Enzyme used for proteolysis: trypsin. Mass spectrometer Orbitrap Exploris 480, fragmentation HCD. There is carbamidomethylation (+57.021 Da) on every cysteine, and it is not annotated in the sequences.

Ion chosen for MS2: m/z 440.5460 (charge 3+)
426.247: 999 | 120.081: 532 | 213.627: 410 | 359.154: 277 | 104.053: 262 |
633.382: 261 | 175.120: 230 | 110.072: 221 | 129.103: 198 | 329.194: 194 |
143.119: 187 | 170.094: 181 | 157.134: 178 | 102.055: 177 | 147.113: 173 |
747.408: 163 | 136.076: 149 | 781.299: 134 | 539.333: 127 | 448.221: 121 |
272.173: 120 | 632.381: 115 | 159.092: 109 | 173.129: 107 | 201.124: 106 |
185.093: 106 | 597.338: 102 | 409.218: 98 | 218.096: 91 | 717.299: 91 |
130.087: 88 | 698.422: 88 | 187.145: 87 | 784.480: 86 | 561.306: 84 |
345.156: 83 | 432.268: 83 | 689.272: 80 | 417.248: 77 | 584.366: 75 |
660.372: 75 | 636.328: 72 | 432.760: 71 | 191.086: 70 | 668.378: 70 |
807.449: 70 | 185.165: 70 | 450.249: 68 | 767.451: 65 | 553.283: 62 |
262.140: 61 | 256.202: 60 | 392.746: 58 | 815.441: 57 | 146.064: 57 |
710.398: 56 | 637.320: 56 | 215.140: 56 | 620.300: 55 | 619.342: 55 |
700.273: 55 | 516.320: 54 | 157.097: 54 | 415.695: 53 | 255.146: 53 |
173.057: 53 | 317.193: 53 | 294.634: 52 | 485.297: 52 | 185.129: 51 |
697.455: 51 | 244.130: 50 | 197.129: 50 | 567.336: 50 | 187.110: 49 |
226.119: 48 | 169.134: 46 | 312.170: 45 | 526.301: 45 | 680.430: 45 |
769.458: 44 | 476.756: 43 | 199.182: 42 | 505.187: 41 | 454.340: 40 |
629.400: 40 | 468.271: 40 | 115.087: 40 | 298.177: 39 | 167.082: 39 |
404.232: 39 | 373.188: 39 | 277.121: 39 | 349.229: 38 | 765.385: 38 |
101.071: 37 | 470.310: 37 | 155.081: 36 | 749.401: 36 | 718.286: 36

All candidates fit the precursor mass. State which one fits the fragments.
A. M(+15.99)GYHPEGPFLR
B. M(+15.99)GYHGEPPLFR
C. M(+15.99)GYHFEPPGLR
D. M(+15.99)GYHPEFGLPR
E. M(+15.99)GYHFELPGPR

E: M(+15.99)GYHFELPGPR.

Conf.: confident
Marked peaks: [(426.247, "y4"), (120.081, "imm(F)"), (213.627, "y4^2+"), (104.053, "imm(M)"), (175.120, "y1"), (110.072, "imm(H)"), (329.194, "y3"), (102.055, "imm(E)"), (136.076, "imm(Y)"), (781.299, "b6"), (539.333, "y5"), (272.173, "y2"), (409.218, "y4-NH3"), (717.299, "b6-CH4SO"), (668.378, "y6"), (815.441, "y7"), (255.146, "y2-NH3"), (312.170, "y3-NH3"), (476.756, "y8^2+"), (505.187, "b4")]